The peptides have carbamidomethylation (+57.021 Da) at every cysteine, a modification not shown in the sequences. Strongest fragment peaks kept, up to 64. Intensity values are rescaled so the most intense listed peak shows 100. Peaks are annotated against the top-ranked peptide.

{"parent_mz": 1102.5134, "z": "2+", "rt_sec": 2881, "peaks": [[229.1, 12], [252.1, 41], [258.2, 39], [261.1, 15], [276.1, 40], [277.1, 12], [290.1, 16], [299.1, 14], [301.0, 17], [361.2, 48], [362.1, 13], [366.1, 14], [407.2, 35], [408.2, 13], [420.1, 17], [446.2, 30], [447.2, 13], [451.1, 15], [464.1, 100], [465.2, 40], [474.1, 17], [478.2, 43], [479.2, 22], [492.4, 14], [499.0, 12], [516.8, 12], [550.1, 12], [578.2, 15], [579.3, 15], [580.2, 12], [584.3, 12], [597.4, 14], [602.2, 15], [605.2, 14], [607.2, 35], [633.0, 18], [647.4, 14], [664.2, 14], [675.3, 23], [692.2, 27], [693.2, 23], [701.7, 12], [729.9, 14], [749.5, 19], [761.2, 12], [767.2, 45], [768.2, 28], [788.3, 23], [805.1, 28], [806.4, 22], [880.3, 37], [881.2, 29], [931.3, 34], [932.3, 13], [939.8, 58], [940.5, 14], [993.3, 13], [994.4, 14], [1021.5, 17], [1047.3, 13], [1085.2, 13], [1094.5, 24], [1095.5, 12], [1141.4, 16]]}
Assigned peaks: y2 +EK = 276.1, y3 +M = 407.2, y4 +A = 478.2, y5 +E = 607.2, y6 +C = 767.2, y7 +L = 880.3, y8 +I = 993.3, y16^2 = 939.8, b3 +YYH = 464.1, b4 +N = 578.2, b5 +N = 692.2, b3-H2O = 446.2, b5-NH3 = 675.3, b6-NH3 = 788.3, a2 = 299.1, a4 = 550.1, a5 = 664.2, y3 isotope = 408.2, b3 isotope = 465.2, y6 isotope = 768.2
ID: YYHNNLTGTFILCEAMEK - very strong
PTMs: only the fixed ones | Molecular formula: C98H146N24O30S2 | Error: +2.0 ppm | Explained intensity: 45% | Backbone bonds with an ion: 11 of 17 | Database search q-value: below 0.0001 | Protein match: UDP-glucose 4-epimerase (galE, P55180) | Species: Bacillus subtilis

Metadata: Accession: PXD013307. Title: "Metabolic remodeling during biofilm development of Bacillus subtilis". The sample analysed here came from Bacillus subtilis subsp. subtilis NCIB 3610 = ATCC 6051 = DSM 10. Recorded for this sample: strain: NCIB 3610; material: pellicle biofilm cells; time: 32 h. The proteins had been digested by trypsin. The fragmentation method was HCD. Expect fragment mass errors of up to 0.5 m/z.